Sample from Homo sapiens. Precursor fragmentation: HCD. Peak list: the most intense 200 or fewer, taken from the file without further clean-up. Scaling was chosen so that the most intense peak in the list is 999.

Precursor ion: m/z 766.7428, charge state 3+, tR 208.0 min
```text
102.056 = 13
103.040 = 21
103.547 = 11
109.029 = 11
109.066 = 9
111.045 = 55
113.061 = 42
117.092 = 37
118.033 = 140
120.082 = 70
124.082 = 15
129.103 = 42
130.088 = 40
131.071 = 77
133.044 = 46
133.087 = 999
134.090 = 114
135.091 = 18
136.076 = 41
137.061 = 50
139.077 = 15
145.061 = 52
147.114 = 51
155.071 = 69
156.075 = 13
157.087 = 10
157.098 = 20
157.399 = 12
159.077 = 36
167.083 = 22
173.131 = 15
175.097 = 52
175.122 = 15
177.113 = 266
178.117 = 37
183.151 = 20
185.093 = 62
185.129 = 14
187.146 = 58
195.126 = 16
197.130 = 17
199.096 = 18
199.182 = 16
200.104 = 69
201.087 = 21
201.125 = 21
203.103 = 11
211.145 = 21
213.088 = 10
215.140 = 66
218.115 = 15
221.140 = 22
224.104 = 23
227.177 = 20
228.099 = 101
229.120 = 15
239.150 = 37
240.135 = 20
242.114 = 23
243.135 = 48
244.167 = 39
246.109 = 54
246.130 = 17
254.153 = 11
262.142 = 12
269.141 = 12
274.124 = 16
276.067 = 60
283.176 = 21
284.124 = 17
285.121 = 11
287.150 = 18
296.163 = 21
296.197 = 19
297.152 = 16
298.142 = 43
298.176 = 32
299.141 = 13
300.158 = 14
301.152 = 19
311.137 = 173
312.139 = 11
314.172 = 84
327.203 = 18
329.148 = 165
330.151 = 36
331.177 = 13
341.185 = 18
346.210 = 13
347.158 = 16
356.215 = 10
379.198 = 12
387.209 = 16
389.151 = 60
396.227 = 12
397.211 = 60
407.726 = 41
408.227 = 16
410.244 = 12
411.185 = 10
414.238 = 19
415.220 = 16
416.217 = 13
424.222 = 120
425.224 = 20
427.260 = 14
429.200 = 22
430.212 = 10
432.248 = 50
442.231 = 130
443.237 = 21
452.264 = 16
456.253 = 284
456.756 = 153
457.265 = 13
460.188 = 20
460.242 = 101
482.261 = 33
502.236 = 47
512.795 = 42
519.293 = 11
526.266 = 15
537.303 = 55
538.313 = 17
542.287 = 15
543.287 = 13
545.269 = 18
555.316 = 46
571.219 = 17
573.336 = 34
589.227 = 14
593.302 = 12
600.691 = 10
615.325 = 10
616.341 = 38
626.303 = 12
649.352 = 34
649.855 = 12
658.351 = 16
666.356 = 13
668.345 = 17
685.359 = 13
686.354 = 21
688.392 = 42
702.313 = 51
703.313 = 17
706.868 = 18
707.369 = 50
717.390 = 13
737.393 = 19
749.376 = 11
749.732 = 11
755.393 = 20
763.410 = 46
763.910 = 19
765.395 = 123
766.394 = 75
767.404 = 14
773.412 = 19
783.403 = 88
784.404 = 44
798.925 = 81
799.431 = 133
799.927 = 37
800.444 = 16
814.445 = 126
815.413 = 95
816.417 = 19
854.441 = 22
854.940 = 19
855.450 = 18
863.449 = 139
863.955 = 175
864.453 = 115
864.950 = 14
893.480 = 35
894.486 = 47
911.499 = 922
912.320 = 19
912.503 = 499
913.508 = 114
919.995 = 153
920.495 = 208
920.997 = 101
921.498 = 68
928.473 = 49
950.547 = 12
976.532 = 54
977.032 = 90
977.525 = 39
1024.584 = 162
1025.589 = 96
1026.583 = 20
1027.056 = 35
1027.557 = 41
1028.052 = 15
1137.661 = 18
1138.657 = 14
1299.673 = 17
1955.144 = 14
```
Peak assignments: 147.114 (y_1+ +K), 262.142 (y_2+ +D), 616.341 (y_5+ +RPT), 717.390 (y_6+ +T), 814.445 (y_7+ +P), 407.726 (y_7++), 911.499 (y_8+ +P), 456.253 (y_8++), 1024.584 (y_9+ +L), 512.795 (y_9++), 1137.661 (y_10+ +I), 649.352 (y_11++ +C[+57.0215]), 706.868 (y_12++ +D), 763.410 (y_13++ +L), 798.925 (y_14++ +A), 863.449 (y_15++ +E), 976.532 (y_17++ +LL), 1027.056 (y_18++ +T), 145.061 (b_2+ +SG), 246.109 (b_3+ +T), 347.158 (b_4+ +T), 460.242 (b_5+ +L), 773.412 (b_8+ +LEA), 919.995 (b_17++), 129.103 (y_1-H2O+), 130.088 (y_1-NH3+), 893.480 (y_8-H2O+), 854.441 (y_15-H2O++), 228.099 (b_3-H2O+), 329.148 (b_4-H2O+), 442.231 (b_5-H2O+), 555.316 (b_6-H2O+), 755.393 (b_8-H2O+), 218.115 (a_3+), 432.248 (a_5+), 296.163 (int. PPT), 300.158 (int. ALD), 314.172 (int. LEA), 387.209 (int. C[+57.0215]IL), 389.151 (int. LDC[+57.0215]), 427.260 (int. LLEA), 429.200 (int. EALD), 452.264 (int. PPTR), 457.265 (int. TLLE), 460.188 (int. ALDC[+57.0215]), 502.236 (int. LDC[+57.0215]I), 102.056 (imm E), 133.044 (imm C(cam)), 330.151 (b_4-H2O+ isotope), 408.227 (y_7++ isotope), 443.237 (b_5-H2O+ isotope), 456.756 (y_8++ isotope), 649.855 (y_11++ isotope), 763.910 (y_13++ isotope), 799.431 (y_14++ isotope), 799.927 (y_14++ 2nd isotope), 854.940 (y_15-H2O++ isotope), 863.955 (y_15++ isotope), 864.453 (y_15++ 2nd isotope), 864.950 (y_15++ 3rd isotope), 912.503 (y_8+ isotope), 913.508 (y_8+ 2nd isotope), 920.495 (b_17++ isotope), 920.997 (b_17++ 2nd isotope), 921.498 (b_17++ 3rd isotope), 977.032 (y_17++ isotope), 977.525 (y_17++ 2nd isotope), 1025.589 (y_9+ isotope), 1027.557 (y_18++ isotope), 1028.052 (y_18++ 2nd isotope), 1138.657 (y_10+ isotope)
Candidates: {"SGTTLLEALDC[+57.0215]ILPPTRPTDK": "almost certain, 99%"}
Modifications: carbamidomethylation on C11; Theoretical neutral mass: 2297.1937 Da; Explained intensity: 52%; Bond coverage: 18 of 20; Residues the ladder does not order: S1-G2, P18-T19